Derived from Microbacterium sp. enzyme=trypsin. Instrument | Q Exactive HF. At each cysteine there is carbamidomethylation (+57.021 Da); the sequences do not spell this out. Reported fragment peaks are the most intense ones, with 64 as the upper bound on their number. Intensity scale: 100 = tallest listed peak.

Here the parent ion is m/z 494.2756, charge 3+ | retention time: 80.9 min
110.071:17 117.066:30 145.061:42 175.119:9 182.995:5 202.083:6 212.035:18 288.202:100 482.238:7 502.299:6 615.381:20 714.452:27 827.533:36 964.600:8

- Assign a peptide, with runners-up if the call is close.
  - SGGTDVHLVLVDLR (almost certain, 99%)

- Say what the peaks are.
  [(110.071, "imm. H"), (117.066, "a2"), (145.061, "b2"), (175.119, "y1"), (202.083, "b3"), (288.202, "y2"), (502.299, "y4"), (615.381, "y5"), (714.452, "y6"), (827.533, "y7"), (964.600, "y8")]

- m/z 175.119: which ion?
  m/z 175.119 is identified as y1, representing the last residue (R), charge 1+.